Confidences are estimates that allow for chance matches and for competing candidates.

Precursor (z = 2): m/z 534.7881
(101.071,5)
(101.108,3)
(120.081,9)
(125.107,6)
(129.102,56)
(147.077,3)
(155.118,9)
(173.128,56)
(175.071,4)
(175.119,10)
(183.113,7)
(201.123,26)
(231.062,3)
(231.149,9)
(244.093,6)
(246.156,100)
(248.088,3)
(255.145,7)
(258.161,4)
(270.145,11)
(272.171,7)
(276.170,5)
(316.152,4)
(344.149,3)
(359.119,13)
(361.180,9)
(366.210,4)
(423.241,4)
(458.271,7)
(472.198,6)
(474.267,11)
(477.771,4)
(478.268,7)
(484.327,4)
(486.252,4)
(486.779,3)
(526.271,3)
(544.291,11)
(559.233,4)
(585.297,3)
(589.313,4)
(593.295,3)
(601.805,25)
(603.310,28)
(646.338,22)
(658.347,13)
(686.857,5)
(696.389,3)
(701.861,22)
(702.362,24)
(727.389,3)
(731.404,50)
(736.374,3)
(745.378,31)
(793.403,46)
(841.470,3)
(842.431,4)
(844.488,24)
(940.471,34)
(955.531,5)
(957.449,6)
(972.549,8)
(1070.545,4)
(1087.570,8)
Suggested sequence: KFFGMSVPR - 99%
Precursor mass error: +2.8 ppm
Intensity explained: 20%
Cleavages seen: 7 of 8
Protein's organism: Akkermansia muciniphila
Observed mass: 1067.562 Da
Stretches of unproven order: S6-V7
Peak annotations:
101.108: a1
120.081: imm. F
175.119: y1
255.145: y2-NH3
258.161: b2-H2O
272.171: y2
276.170: b2
423.241: b3
458.271: y4
526.271: prec-NH3++
589.313: y5
593.295: b5-H2O
646.338: y6
793.403: y7
940.471: y8
Likely interfering peptide: LSSIDDQIKEIDAR/3 at m/z 534.95, with b2 201.123, y2 246.156, y3 361.180, y4 474.267, y5 603.310, y6 731.404, y7 844.488, y8 972.549, y9 1087.570

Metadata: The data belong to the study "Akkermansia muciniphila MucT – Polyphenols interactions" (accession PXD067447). Organism of origin: Akkermansia muciniphila ATCC BAA-835. Experimental condition: strain: MucT (ATCC BAA-835); material: cells; medium: basal medium; treatment: vehicle control; time: 21 h. The protease here was trypsin. The instrument in this experiment was Orbitrap Exploris 480; ions were fragmented by HCD.